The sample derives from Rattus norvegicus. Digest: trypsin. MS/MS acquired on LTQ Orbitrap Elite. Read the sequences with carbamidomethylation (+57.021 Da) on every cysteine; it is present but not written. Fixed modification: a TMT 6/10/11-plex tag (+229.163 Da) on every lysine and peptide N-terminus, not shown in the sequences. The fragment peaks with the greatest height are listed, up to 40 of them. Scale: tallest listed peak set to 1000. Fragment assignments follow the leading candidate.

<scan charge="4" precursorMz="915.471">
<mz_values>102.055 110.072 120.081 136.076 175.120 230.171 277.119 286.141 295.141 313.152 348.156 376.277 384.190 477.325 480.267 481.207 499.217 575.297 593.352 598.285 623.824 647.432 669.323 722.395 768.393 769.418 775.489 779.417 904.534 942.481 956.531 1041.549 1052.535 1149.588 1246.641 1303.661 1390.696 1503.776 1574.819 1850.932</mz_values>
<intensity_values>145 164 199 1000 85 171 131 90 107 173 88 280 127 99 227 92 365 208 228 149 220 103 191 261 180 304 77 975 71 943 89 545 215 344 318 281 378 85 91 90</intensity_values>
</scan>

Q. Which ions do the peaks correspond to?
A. 102.06 = immonium E, 110.07 = immonium H, 120.08 = immonium F, 136.08 = immonium Y, 175.12 = y1, 230.17 = whole tag, 277.12 = internal FE, 286.14 = internal ADV, 295.14 = internal PSQ-H2O, 313.15 = internal PSQ, 348.16 = internal FEA, 384.19 = internal PSQA, 480.27 = b2, 499.22 = internal PSQAD, 575.30 = y10 2+, 593.35 = b3, 598.29 = internal PSQADV, 623.82 = y11 2+, 722.40 = b4, 769.42 = y6, 779.42 = b5, 942.48 = b6, 1041.55 = b7, 1052.54 = y9, 1149.59 = y10, 1246.64 = y11, 1303.66 = y12, 1390.70 = y13, 1503.78 = y14, 1574.82 = y15, 1850.93 = y17

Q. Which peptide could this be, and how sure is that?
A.
* SYIEGYVPSQADVAVFEAISGPPPADLCHALR: 99%